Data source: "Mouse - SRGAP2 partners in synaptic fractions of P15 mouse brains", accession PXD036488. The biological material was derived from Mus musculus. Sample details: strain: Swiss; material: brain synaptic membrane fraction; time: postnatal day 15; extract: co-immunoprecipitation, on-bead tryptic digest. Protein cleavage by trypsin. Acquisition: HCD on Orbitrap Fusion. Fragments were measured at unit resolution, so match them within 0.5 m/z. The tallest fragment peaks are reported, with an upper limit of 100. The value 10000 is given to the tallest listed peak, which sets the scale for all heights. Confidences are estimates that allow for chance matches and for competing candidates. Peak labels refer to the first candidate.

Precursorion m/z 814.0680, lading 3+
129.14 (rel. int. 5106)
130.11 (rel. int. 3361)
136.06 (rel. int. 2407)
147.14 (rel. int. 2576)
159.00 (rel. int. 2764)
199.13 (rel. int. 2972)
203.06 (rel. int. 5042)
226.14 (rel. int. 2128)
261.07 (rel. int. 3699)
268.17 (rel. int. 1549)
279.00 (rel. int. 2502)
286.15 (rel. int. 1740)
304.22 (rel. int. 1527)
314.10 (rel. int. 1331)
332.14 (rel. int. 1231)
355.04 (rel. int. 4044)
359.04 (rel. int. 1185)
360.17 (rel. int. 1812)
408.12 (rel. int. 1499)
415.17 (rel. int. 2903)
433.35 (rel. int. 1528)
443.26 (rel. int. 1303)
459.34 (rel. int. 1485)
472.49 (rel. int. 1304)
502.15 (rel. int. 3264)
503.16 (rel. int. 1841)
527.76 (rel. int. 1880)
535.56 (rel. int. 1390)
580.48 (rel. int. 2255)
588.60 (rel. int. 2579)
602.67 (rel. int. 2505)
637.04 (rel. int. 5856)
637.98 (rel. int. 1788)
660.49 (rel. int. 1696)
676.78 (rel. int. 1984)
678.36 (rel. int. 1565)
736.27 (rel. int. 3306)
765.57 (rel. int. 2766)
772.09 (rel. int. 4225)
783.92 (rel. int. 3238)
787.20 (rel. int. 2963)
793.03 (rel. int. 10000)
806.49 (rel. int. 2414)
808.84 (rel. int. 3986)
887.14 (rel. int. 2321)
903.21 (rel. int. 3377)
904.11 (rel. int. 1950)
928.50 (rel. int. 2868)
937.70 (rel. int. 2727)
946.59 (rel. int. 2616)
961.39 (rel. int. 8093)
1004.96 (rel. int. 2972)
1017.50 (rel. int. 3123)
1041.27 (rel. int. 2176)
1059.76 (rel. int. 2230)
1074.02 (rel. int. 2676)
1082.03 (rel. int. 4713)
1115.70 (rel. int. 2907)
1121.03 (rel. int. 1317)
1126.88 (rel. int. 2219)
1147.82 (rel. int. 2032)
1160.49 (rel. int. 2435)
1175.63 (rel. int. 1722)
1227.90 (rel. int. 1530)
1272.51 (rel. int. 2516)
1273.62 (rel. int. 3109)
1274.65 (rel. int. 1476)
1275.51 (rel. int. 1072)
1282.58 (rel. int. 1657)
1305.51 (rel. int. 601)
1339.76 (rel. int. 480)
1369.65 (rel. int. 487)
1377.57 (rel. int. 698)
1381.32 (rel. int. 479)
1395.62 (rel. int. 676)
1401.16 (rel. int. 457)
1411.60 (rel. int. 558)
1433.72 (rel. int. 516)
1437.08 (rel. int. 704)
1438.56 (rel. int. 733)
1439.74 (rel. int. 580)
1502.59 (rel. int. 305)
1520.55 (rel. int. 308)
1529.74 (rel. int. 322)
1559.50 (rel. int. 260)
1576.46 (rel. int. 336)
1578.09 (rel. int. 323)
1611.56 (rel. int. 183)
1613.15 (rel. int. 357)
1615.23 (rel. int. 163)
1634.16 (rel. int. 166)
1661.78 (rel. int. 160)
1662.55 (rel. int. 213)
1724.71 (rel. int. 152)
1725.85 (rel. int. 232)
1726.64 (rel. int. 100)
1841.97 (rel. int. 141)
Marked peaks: 147.14 = y1, 261.07 = y2, 360.17 = y3, 459.34 = y4, 359.04 = y6^2, 415.17 = y7^2, 580.48 = y10^2, 887.14 = y15^2, 1017.50 = y17^2, 1082.03 = y18^2, 279.00 = b2, 408.12 = b3, 527.76 = b8^2, 1611.56 = b13, 806.49 = b13^2, 1724.71 = b14, 1041.27 = b17^2, 1147.82 = b19^2, 765.57 = b19^3, 129.14 = y1-H2O, 1369.65 = y12-NH3
Top candidate: MM[Oxidation]EIM[Oxidation]TREVQTNDLKEVVNK
Estimated confidence: 60%
Competing matches: M[Oxidation]MEIM[Oxidation]TREVQTNDLKEVVNK, probability 40%
Same sequence; the site is what is uncertain.